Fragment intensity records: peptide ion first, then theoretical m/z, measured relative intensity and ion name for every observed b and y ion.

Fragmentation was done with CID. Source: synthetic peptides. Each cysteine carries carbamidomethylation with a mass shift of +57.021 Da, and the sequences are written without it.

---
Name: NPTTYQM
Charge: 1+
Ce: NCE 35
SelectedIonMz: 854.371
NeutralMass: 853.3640
msms:
  - {mz: 278.117, intensity: 5, assignment: "y2"}
  - {mz: 313.151, intensity: 5, assignment: "b3"}
  - {mz: 414.198, intensity: 18, assignment: "b4"}
  - {mz: 441.180, intensity: 6, assignment: "y3"}
  - {mz: 542.228, intensity: 36, assignment: "y4"}
  - {mz: 577.262, intensity: 29, assignment: "b5"}
  - {mz: 643.276, intensity: 14, assignment: "y5"}
  - {mz: 705.320, intensity: 100, assignment: "b6"}
  - {mz: 740.328, intensity: 50, assignment: "y6"}

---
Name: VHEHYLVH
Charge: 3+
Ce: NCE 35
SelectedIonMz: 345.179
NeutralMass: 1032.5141
msms:
  - {mz: 156.077, intensity: 39, assignment: "y1"}
  - {mz: 184.618, intensity: 1, assignment: "y3++"}
  - {mz: 237.135, intensity: 27, assignment: "b2"}
  - {mz: 252.122, intensity: 25, assignment: "b4++"}
  - {mz: 255.145, intensity: 13, assignment: "y2"}
  - {mz: 266.150, intensity: 31, assignment: "y4++"}
  - {mz: 333.653, intensity: 41, assignment: "b5++"}
  - {mz: 334.679, intensity: 6, assignment: "y5++"}
  - {mz: 366.177, intensity: 3, assignment: "b3"}
  - {mz: 368.229, intensity: 22, assignment: "y3"}
  - {mz: 390.195, intensity: 49, assignment: "b6++"}
  - {mz: 399.201, intensity: 34, assignment: "y6++"}
  - {mz: 439.730, intensity: 12, assignment: "b7++"}
  - {mz: 467.730, intensity: 100, assignment: "y7++"}
  - {mz: 503.236, intensity: 20, assignment: "b4"}
  - {mz: 531.293, intensity: 25, assignment: "y4"}
  - {mz: 666.299, intensity: 2, assignment: "b5"}
  - {mz: 668.352, intensity: 4, assignment: "y5"}
  - {mz: 779.383, intensity: 4, assignment: "b6"}

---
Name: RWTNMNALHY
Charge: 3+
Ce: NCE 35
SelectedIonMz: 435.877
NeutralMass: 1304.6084
msms:
  - {mz: 182.081, intensity: 63, assignment: "y1"}
  - {mz: 252.134, intensity: 11, assignment: "y4++"}
  - {mz: 279.643, intensity: 11, assignment: "b4++"}
  - {mz: 309.156, intensity: 24, assignment: "y5++"}
  - {mz: 319.140, intensity: 37, assignment: "y2"}
  - {mz: 343.188, intensity: 11, assignment: "b2"}
  - {mz: 345.163, intensity: 61, assignment: "b5++"}
  - {mz: 374.676, intensity: 34, assignment: "y6++"}
  - {mz: 402.185, intensity: 50, assignment: "b6++"}
  - {mz: 444.235, intensity: 8, assignment: "b3"}
  - {mz: 494.245, intensity: 8, assignment: "b8++"}
  - {mz: 503.261, intensity: 79, assignment: "y4"}
  - {mz: 558.278, intensity: 74, assignment: "b4"}
  - {mz: 562.775, intensity: 100, assignment: "b9++"}
  - {mz: 575.261, intensity: 8, assignment: "y9++"}
  - {mz: 617.304, intensity: 82, assignment: "y5"}
  - {mz: 689.319, intensity: 39, assignment: "b5"}
  - {mz: 748.345, intensity: 5, assignment: "y6"}
  - {mz: 803.362, intensity: 3, assignment: "b6"}

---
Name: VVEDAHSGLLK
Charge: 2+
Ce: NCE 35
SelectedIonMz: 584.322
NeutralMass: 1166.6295
msms:
  - {mz: 199.144, intensity: 13, assignment: "b2"}
  - {mz: 260.197, intensity: 5, assignment: "y2"}
  - {mz: 328.187, intensity: 5, assignment: "b3"}
  - {mz: 363.219, intensity: 3, assignment: "y7++"}
  - {mz: 373.281, intensity: 2, assignment: "y3"}
  - {mz: 420.732, intensity: 6, assignment: "y8++"}
  - {mz: 430.302, intensity: 13, assignment: "y4"}
  - {mz: 443.214, intensity: 7, assignment: "b4"}
  - {mz: 454.727, intensity: 1, assignment: "b9++"}
  - {mz: 485.254, intensity: 61, assignment: "y9++"}
  - {mz: 514.251, intensity: 6, assignment: "b5"}
  - {mz: 517.334, intensity: 26, assignment: "y5"}
  - {mz: 534.788, intensity: 53, assignment: "y10++"}
  - {mz: 651.310, intensity: 13, assignment: "b6"}
  - {mz: 654.393, intensity: 36, assignment: "y6"}
  - {mz: 725.430, intensity: 25, assignment: "y7"}
  - {mz: 738.342, intensity: 11, assignment: "b7"}
  - {mz: 795.363, intensity: 2, assignment: "b8"}
  - {mz: 840.457, intensity: 41, assignment: "y8"}
  - {mz: 908.447, intensity: 14, assignment: "b9"}
  - {mz: 969.500, intensity: 100, assignment: "y9"}
  - {mz: 1021.531, intensity: 26, assignment: "b10"}
  - {mz: 1068.568, intensity: 4, assignment: "y10"}

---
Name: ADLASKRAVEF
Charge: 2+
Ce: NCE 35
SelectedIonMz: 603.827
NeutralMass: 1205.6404
msms:
  - {mz: 295.129, intensity: 1, assignment: "y2"}
  - {mz: 300.155, intensity: 9, assignment: "b3"}
  - {mz: 371.193, intensity: 4, assignment: "b4"}
  - {mz: 418.735, intensity: 5, assignment: "y7++"}
  - {mz: 454.253, intensity: 12, assignment: "y8++"}
  - {mz: 456.767, intensity: 5, assignment: "b9++"}
  - {mz: 458.225, intensity: 2, assignment: "b5"}
  - {mz: 510.795, intensity: 100, assignment: "y9++"}
  - {mz: 521.288, intensity: 20, assignment: "b10++"}
  - {mz: 568.309, intensity: 6, assignment: "y10++"}
  - {mz: 586.320, intensity: 4, assignment: "b6"}
  - {mz: 621.336, intensity: 8, assignment: "y5"}
  - {mz: 742.421, intensity: 9, assignment: "b7"}
  - {mz: 749.430, intensity: 6, assignment: "y6"}
  - {mz: 813.458, intensity: 3, assignment: "b8"}
  - {mz: 836.462, intensity: 16, assignment: "y7"}
  - {mz: 907.500, intensity: 9, assignment: "y8"}
  - {mz: 912.526, intensity: 14, assignment: "b9"}
  - {mz: 1041.569, intensity: 1, assignment: "b10"}

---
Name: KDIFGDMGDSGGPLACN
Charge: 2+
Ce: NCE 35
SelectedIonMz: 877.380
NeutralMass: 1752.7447
msms:
  - {mz: 293.091, intensity: 24, assignment: "y2"}
  - {mz: 357.213, intensity: 10, assignment: "b3"}
  - {mz: 364.129, intensity: 17, assignment: "y3"}
  - {mz: 477.213, intensity: 1, assignment: "y4"}
  - {mz: 504.282, intensity: 20, assignment: "b4"}
  - {mz: 561.303, intensity: 7, assignment: "b5"}
  - {mz: 562.240, intensity: 2, assignment: "b11++"}
  - {mz: 574.265, intensity: 31, assignment: "y5"}
  - {mz: 631.287, intensity: 19, assignment: "y6"}
  - {mz: 639.277, intensity: 4, assignment: "b13++"}
  - {mz: 676.330, intensity: 41, assignment: "b6"}
  - {mz: 688.308, intensity: 18, assignment: "y7"}
  - {mz: 695.819, intensity: 8, assignment: "b14++"}
  - {mz: 731.338, intensity: 28, assignment: "b15++"}
  - {mz: 775.340, intensity: 31, assignment: "y8"}
  - {mz: 807.371, intensity: 49, assignment: "b7"}
  - {mz: 811.353, intensity: 100, assignment: "b16++"}
  - {mz: 864.392, intensity: 10, assignment: "b8"}
  - {mz: 890.367, intensity: 4, assignment: "y9"}
  - {mz: 947.389, intensity: 38, assignment: "y10"}
  - {mz: 979.419, intensity: 44, assignment: "b9"}
  - {mz: 1066.451, intensity: 31, assignment: "b10"}
  - {mz: 1078.429, intensity: 33, assignment: "y11"}
  - {mz: 1123.472, intensity: 25, assignment: "b11"}
  - {mz: 1180.494, intensity: 44, assignment: "b12"}
  - {mz: 1193.456, intensity: 7, assignment: "y12"}
  - {mz: 1250.478, intensity: 27, assignment: "y13"}
  - {mz: 1277.547, intensity: 2, assignment: "b13"}
  - {mz: 1390.631, intensity: 83, assignment: "b14"}
  - {mz: 1397.546, intensity: 18, assignment: "y14"}
  - {mz: 1461.668, intensity: 91, assignment: "b15"}
  - {mz: 1510.630, intensity: 3, assignment: "y15"}

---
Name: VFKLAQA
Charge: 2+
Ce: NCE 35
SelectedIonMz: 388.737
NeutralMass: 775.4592
msms:
  - {mz: 218.114, intensity: 7, assignment: "y2"}
  - {mz: 247.144, intensity: 42, assignment: "b2"}
  - {mz: 289.151, intensity: 5, assignment: "y3"}
  - {mz: 339.203, intensity: 2, assignment: "y6++"}
  - {mz: 344.213, intensity: 63, assignment: "b6++"}
  - {mz: 375.239, intensity: 7, assignment: "b3"}
  - {mz: 402.235, intensity: 7, assignment: "y4"}
  - {mz: 488.323, intensity: 4, assignment: "b4"}
  - {mz: 530.330, intensity: 100, assignment: "y5"}
  - {mz: 559.360, intensity: 12, assignment: "b5"}
  - {mz: 677.398, intensity: 23, assignment: "y6"}
  - {mz: 687.419, intensity: 8, assignment: "b6"}

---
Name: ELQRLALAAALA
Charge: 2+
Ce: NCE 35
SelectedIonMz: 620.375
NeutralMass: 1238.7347
msms:
  - {mz: 203.139, intensity: 3, assignment: "y2"}
  - {mz: 243.134, intensity: 2, assignment: "b2"}
  - {mz: 274.176, intensity: 9, assignment: "y3"}
  - {mz: 345.213, intensity: 7, assignment: "y4"}
  - {mz: 416.250, intensity: 6, assignment: "y5"}
  - {mz: 435.282, intensity: 1, assignment: "y9++"}
  - {mz: 483.790, intensity: 9, assignment: "b9++"}
  - {mz: 499.311, intensity: 2, assignment: "y10++"}
  - {mz: 519.309, intensity: 44, assignment: "b10++"}
  - {mz: 527.294, intensity: 3, assignment: "b4"}
  - {mz: 529.334, intensity: 5, assignment: "y6"}
  - {mz: 575.851, intensity: 100, assignment: "b11++"}
  - {mz: 600.372, intensity: 3, assignment: "y7"}
  - {mz: 711.415, intensity: 5, assignment: "b6"}
  - {mz: 824.499, intensity: 7, assignment: "b7"}
  - {mz: 869.557, intensity: 1, assignment: "y9"}
  - {mz: 895.536, intensity: 9, assignment: "b8"}
  - {mz: 966.573, intensity: 24, assignment: "b9"}
  - {mz: 997.615, intensity: 2, assignment: "y10"}
  - {mz: 1037.610, intensity: 10, assignment: "b10"}